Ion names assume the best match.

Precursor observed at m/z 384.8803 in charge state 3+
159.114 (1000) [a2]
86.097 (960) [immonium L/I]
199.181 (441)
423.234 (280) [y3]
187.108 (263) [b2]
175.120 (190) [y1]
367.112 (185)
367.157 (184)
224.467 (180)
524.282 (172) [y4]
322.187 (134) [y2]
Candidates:
  SVLLTDTTFR, near certain, 99%
Mods: none | Calculated mass: 1151.6186 Da | Error: +0.4 ppm | Backbone bonds with an ion: 5 of 9 | Source protein: Pyruvate carboxylase (pyc, Q9KWU4) | Location: 533-542 | Organism: Bacillus subtilis | Measured neutral mass: 1151.619 Da | Residues whose order the peaks leave open: S1-V2, L3-D6

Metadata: Species: Bacillus subtilis subsp. subtilis str. 168. Pull-down eluates separated by SDS-PAGE; gel bands in-gel trypsin digested, C18 StageTip cleanup; nano-RSLC on Acclaim PepMap C18 50 cm column; Q Exactive HF or LTQ Orbitrap Velos, data-dependent top10 HCD. The sample: strain: 168; material: affinity pull-down eluate; extract: SDS-PAGE gel band, in-gel trypsin digest. Proteolysis was carried out with trypsin. How were the ions fragmented? By HCD.